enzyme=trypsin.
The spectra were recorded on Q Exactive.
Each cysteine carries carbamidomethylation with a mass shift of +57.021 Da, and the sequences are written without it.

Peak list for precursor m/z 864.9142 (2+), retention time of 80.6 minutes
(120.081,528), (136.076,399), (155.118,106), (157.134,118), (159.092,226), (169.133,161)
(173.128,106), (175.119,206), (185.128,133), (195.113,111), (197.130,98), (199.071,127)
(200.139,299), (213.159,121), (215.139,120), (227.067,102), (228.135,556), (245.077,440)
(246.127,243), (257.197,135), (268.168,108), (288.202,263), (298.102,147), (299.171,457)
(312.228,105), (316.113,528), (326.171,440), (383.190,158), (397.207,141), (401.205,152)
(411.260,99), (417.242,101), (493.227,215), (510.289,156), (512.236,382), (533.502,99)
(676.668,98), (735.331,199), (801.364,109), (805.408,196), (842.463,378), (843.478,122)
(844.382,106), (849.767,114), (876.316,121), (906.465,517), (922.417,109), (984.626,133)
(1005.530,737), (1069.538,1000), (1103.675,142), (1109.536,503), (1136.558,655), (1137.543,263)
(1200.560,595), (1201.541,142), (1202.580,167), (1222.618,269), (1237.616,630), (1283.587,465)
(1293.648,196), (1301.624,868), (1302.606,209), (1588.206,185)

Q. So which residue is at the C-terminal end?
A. R (arginine).

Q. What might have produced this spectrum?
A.
* NLAFFSTNVLEGTCR	90%

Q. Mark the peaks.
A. 120.081 F immonium; 175.119 y1; 200.139 a2; 228.135 b2; 299.171 b3; 401.205 int LEGT; 493.227 y4; 735.331 y6; 1136.558 y10; 1283.587 y11; 1293.648 b12
Looks chimeric with: EDALTMYTQM[+15.9949]LELR (2+, m/z 865.41): 245.077 b2; 288.202 y2; 316.113 b3; 417.242 y3; 906.465 y7; 1069.538 y8; 1301.624 y10